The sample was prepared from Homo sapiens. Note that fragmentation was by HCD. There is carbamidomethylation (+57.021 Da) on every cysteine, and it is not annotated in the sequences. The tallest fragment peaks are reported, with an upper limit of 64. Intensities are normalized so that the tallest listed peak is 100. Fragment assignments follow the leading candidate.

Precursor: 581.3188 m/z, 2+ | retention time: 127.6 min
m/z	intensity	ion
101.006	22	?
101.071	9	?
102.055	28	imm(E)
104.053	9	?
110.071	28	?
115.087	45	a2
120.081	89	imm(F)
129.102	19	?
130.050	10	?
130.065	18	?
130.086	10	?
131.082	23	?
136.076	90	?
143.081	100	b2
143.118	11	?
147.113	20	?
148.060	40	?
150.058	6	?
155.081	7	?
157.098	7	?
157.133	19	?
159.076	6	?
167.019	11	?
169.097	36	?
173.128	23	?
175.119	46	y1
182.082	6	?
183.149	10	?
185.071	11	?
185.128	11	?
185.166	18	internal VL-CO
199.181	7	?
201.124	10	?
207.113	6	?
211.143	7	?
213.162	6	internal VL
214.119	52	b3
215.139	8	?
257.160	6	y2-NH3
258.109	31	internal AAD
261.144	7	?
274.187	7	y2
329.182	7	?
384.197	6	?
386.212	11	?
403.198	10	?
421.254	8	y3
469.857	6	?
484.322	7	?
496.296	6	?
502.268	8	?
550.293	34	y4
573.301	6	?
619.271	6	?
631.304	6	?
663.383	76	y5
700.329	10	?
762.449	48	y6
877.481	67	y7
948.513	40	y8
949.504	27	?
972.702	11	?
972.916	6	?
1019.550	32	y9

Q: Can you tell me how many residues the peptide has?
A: Length: 11 residues.

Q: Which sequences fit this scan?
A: AAAADVLEFVR [0.99]

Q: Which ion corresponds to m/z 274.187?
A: Peak at m/z 274.187, assigned y2: the last 2 residues (VR), charge 1+.